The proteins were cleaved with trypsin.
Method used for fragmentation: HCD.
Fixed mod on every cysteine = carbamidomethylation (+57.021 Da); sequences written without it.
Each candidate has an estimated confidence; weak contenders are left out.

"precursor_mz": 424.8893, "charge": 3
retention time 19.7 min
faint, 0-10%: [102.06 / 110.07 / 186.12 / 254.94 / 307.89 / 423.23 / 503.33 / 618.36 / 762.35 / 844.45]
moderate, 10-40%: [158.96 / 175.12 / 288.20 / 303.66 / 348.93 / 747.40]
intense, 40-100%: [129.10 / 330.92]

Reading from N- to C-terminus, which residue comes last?
That is arginine (R).

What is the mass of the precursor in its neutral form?
Result 1271.646 Da; calc: (m/z − 1.00728) × 3.

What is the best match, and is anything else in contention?
GKNEPEDSKLR (0.99)

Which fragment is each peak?
ion	m/z
E immonium	102.06
y1	175.12
b2	186.12
y2	288.20
y4	503.33
y5	618.36
y6	747.40
y7	844.45

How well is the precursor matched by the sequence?
That is an error of -0.7 ppm, since the calculated m/z is 424.8896.

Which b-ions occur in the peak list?
b2.

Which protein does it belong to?
Origin recognition complex subunit 3 (ORC3, Q9UBD5, Homo sapiens), residues 33 to 43.